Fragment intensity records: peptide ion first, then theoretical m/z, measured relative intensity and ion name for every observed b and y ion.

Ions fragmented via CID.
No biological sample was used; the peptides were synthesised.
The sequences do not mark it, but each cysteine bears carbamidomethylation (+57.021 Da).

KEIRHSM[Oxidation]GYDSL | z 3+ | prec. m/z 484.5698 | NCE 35
Masse 660.804, Int. 1000 <b11++>
Masse 463.190, Int. 647 <y8++>
Masse 617.288, Int. 605 <b10++>
Masse 559.774, Int. 137 <b9++>
Masse 219.134, Int. 72 <y2>
Masse 478.243, Int. 62 <b8++>
Masse 332.698, Int. 24 <b5++>
Masse 449.732, Int. 21 <b7++>
Masse 597.782, Int. 8 <y10++>
Masse 376.214, Int. 7 <b6++>
Masse 334.161, Int. 7 <y3>
Masse 788.313, Int. 4 <y7>
Masse 554.246, Int. 3 <y5>
Masse 371.229, Int. 3 <b3>
Masse 264.169, Int. 2 <b4++>
Masse 664.389, Int. 2 <b5>
Masse 701.281, Int. 2 <y6>
Masse 541.240, Int. 2 <y9++>
Masse 258.145, Int. 2 <b2>
Masse 497.224, Int. 1 <y4>
Masse 751.421, Int. 1 <b6>
Masse 186.118, Int. 1 <b3++>
Masse 925.372, Int. 1 <y8>
Masse 1118.541, Int. 1 <b9>
Masse 898.456, Int. 1 <b7>
Masse 1081.473, Int. 1 <y9>

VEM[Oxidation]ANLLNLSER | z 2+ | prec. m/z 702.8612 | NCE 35
Masse 731.405, Int. 1000 <y6>
Masse 618.321, Int. 870 <y5>
Masse 588.806, Int. 572 <y10++>
Masse 391.194, Int. 493 <y3>
Masse 674.318, Int. 359 <b6>
Masse 958.532, Int. 337 <y8>
Masse 844.489, Int. 335 <y7>
Masse 504.278, Int. 329 <y4>
Masse 1014.529, Int. 283 <b9>
Masse 1029.569, Int. 279 <y9>
Masse 787.402, Int. 250 <b7>
Masse 1176.604, Int. 117 <y10>
Masse 561.234, Int. 115 <b5>
Masse 653.327, Int. 111 <y11++>
Masse 901.445, Int. 109 <b8>
Masse 304.162, Int. 106 <y2>
Masse 376.154, Int. 102 <b3>
Masse 1101.561, Int. 67 <b10>
Masse 447.191, Int. 66 <b4>
Masse 1230.604, Int. 35 <b11>
Masse 229.118, Int. 29 <b2>
Masse 515.288, Int. 8 <y9++>
Masse 366.206, Int. 3 <y6++>
Masse 1305.647, Int. 2 <y11>

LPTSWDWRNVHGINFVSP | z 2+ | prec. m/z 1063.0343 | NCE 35
Masse 961.987, Int. 1000 <b16++>
Masse 1005.503, Int. 766 <b17++>
Masse 912.452, Int. 374 <b15++>
Masse 1392.681, Int. 260 <b11>
Masse 1255.622, Int. 182 <b10>
Masse 838.918, Int. 167 <b14++>
Masse 1425.739, Int. 127 <y12>
Masse 781.897, Int. 116 <b13++>
Masse 1562.786, Int. 115 <b13>
Masse 700.330, Int. 112 <b6>
Masse 870.447, Int. 99 <y8>
Masse 1006.492, Int. 81 <y17++>
Masse 725.355, Int. 54 <b12++>
Masse 957.966, Int. 45 <y16++>
Masse 1449.702, Int. 32 <b12>
Masse 1042.510, Int. 32 <b8>
Masse 1540.766, Int. 31 <y13>
Masse 907.442, Int. 29 <y15++>
Masse 1156.553, Int. 24 <b9>
Masse 1239.659, Int. 22 <y11>
Masse 696.844, Int. 22 <b11++>
Masse 969.515, Int. 22 <y9>
Masse 1083.558, Int. 10 <y10>
Masse 733.388, Int. 9 <y7>
Masse 863.926, Int. 7 <y14++>
Masse 1676.829, Int. 7 <b14>
Masse 1813.877, Int. 7 <y15>
Masse 563.282, Int. 6 <y5>
Masse 1726.845, Int. 6 <y14>
Masse 585.303, Int. 6 <b5>
Masse 449.239, Int. 4 <y4>
Masse 485.261, Int. 4 <y9++>
Masse 399.224, Int. 4 <b4>
Masse 886.409, Int. 4 <b7>
Masse 713.373, Int. 4 <y12++>
Masse 1914.925, Int. 3 <y16>
Masse 620.333, Int. 3 <y11++>
Masse 1823.898, Int. 3 <b15>
Masse 628.315, Int. 2 <b10++>
Masse 1922.966, Int. 2 <b16>
Masse 578.780, Int. 1 <b9++>
Masse 542.283, Int. 1 <y10++>
Masse 312.192, Int. 1 <b3>

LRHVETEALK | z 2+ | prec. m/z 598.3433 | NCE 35
Masse 468.749, Int. 1000 <b8++>
Masse 1049.574, Int. 578 <b9>
Masse 936.490, Int. 415 <b8>
Masse 865.453, Int. 271 <b7>
Masse 635.362, Int. 254 <b5>
Masse 561.324, Int. 212 <y5>
Masse 525.291, Int. 200 <b9++>
Masse 926.494, Int. 184 <y8>
Masse 331.234, Int. 129 <y3>
Masse 541.801, Int. 122 <y9++>
Masse 433.230, Int. 102 <b7++>
Masse 506.320, Int. 90 <b4>
Masse 260.197, Int. 76 <y2>
Masse 270.192, Int. 71 <b2>
Masse 460.277, Int. 67 <y4>
Masse 463.751, Int. 67 <y8++>
Masse 690.367, Int. 53 <y6>
Masse 736.410, Int. 47 <b6>
Masse 789.435, Int. 43 <y7>
Masse 368.709, Int. 40 <b6++>
Masse 407.251, Int. 35 <b3>
Masse 318.185, Int. 11 <b5++>
Masse 395.221, Int. 8 <y7++>
Masse 281.166, Int. 3 <y5++>
Masse 1082.595, Int. 1 <y9>

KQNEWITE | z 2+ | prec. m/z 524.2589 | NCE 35
Masse 799.410, Int. 1000 <b6>
Masse 249.108, Int. 538 <y2>
Masse 900.457, Int. 413 <b7>
Masse 450.732, Int. 334 <b7++>
Masse 686.326, Int. 159 <b5>
Masse 500.246, Int. 148 <b4>
Masse 548.271, Int. 130 <y4>
Masse 362.192, Int. 90 <y3>
Masse 791.357, Int. 27 <y6>
Masse 400.208, Int. 23 <b6++>
Masse 148.060, Int. 20 <y1>
Masse 677.314, Int. 17 <y5>
Masse 371.204, Int. 15 <b3>
Masse 919.416, Int. 11 <y7>
Masse 257.161, Int. 7 <b2>
Masse 343.666, Int. 4 <b5++>

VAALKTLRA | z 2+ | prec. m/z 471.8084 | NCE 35
Masse 386.756, Int. 1000 <y7++>
Masse 427.285, Int. 635 <b8++>
Masse 588.383, Int. 609 <y5>
Masse 422.274, Int. 604 <y8++>
Masse 460.288, Int. 600 <y4>
Masse 242.150, Int. 414 <b3>
Masse 242.168, Int. 414 <b5++>
Masse 772.504, Int. 261 <y7>
Masse 701.467, Int. 245 <y6>
Masse 171.113, Int. 205 <b2>
Masse 351.237, Int. 125 <y6++>
Masse 355.234, Int. 114 <b4>
Masse 359.240, Int. 102 <y3>
Masse 294.695, Int. 62 <y5++>
Masse 246.156, Int. 39 <y2>
Masse 843.541, Int. 31 <y8>
Masse 584.377, Int. 28 <b6>
Masse 483.329, Int. 25 <b5>
Masse 853.562, Int. 19 <b8>
Masse 697.461, Int. 16 <b7>